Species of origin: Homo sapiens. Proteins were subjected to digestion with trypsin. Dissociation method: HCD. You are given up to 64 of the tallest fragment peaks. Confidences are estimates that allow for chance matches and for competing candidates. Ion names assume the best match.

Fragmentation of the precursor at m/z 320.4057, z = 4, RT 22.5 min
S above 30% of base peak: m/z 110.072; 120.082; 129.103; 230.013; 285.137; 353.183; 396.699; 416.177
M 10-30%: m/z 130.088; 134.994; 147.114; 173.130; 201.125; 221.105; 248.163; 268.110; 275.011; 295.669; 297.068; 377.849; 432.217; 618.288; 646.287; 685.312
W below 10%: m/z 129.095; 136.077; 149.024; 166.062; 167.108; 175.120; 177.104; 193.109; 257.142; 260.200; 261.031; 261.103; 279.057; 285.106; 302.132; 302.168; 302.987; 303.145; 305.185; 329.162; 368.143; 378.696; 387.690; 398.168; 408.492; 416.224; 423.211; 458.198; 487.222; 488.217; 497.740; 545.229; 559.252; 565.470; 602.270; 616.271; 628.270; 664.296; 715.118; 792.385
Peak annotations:
mz,ion
147.114,y1 +K
248.163,y2 +T
305.185,y3 +G
295.669,y5(2+) +RE
353.183,y6(2+) +D
792.385,y7 +S
396.699,y7(2+)
432.217,y8(2+) +A
497.740,y9(2+) +M
377.849,y10(3+) +H
285.137,b2 +FH
416.177,b3 +M
129.103,y1-H2O
130.088,y1-NH3
387.690,y7-H2O(2+)
423.211,y8-H2O(2+)
398.168,b3-H2O
257.142,a2
488.217,internal SDRE
110.072,imm. H
120.082,imm. F
Top candidate: FHMASDREGTK (high)
Elemental formula: C53H83N17O18S
Monoisotopic mass: 1277.5823 Da
Precursor mass error: +8.9 ppm
Intensity explained: 62%
Backbone bonds with an ion: 9 of 10
From protein: FERM, ARHGEF and pleckstrin domain-containing protein 2 (FARP2, O94887)
Observed mass: 1277.594 Da
Order taken from the database: R7-E8